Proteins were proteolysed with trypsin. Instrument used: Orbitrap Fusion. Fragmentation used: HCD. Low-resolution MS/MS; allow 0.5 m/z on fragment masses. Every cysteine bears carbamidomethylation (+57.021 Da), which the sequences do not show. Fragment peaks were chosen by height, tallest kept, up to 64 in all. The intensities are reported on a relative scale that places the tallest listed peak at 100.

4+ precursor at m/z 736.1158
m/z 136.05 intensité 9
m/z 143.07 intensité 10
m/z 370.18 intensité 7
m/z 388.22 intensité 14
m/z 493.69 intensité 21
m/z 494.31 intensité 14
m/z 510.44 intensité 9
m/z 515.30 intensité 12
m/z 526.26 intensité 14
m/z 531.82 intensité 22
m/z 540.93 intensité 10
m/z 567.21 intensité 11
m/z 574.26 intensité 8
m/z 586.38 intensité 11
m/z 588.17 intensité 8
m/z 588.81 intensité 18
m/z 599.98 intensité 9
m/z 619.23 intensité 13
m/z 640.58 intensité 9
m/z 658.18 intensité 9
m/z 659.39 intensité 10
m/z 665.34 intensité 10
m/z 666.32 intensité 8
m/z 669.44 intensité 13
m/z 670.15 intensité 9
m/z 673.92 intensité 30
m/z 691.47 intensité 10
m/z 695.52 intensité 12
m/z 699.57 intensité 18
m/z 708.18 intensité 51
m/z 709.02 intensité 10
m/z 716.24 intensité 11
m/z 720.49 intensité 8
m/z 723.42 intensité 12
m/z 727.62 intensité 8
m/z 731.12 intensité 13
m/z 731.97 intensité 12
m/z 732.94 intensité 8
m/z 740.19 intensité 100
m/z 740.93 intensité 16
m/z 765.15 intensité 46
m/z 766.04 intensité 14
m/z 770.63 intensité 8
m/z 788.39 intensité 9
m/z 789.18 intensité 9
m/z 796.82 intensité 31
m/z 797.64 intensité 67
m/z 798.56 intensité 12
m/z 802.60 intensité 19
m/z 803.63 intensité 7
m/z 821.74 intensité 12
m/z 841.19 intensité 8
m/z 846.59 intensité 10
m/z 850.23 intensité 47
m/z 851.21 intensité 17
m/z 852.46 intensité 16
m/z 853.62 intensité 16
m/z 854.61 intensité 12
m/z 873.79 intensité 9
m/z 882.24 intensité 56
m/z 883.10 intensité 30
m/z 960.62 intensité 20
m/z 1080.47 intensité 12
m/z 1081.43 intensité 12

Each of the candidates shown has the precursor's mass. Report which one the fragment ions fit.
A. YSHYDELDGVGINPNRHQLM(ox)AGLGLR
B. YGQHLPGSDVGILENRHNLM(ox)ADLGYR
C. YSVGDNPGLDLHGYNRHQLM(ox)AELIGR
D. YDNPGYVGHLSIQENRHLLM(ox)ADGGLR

(A)
Ion matches (b and y): 23 for A, 4 for B, 4 for C and 2 for D.

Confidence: almost certain
Assigned peaks: 515.30 y(5), 586.38 y(6), 846.59 y(8), 691.47 y(12)^2, 740.19 y(13)^2, 796.82 y(14)^2, 882.24 y(16)^2, 640.58 y(18)^3, 388.22 b(3), 1080.47 b(9), 540.93 b(9)^2, 699.57 b(18)^3, 370.18 b(3)-H2O, 723.42 b(13)-H2O^2, 531.82 y(14)^3 or b(9)-H2O^2, 136.05 imm Y